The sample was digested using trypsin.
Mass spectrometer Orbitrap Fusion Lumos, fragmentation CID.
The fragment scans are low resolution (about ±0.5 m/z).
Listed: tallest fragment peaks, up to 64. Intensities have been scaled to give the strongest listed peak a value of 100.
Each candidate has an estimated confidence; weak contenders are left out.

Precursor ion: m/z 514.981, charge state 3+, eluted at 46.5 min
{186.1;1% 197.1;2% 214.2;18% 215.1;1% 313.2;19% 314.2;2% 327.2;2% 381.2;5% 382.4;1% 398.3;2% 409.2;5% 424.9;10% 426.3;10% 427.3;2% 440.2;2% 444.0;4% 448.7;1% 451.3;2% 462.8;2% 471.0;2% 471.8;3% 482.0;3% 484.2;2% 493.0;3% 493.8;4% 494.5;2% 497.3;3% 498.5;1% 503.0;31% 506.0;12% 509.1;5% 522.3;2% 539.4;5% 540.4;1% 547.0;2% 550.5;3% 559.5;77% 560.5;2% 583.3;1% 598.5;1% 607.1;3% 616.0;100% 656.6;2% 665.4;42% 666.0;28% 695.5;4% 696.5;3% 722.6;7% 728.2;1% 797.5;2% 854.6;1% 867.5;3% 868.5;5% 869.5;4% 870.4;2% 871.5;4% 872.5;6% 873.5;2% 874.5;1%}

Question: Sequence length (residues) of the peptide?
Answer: The peptide is 11 residues long.

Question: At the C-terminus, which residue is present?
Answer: Lysine (K).

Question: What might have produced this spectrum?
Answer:
#1 VNVLIRPDGQK(+304.21) - near certain

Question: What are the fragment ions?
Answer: b2 = 214.2, b3 = 313.2, a4 = 398.3, b4-NH3 = 409.2, y5(2+) = 424.9, b4 = 426.3, b4 M+1 = 427.3, y1 = 451.3, y6(2+) = 503.0, b5 = 539.4, b5 M+1 = 540.4, b10(2+) = 547.0, y7(2+) = 559.5, y8(2+) = 616.0, y9(2+) = 665.4, b6 = 695.5, y10(2+) = 722.6

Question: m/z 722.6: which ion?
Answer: The peak at m/z 722.6 is y10(2+): the last 10 residues (NVLIRPDGQK), charge 2+.

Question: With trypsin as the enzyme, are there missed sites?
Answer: Zero.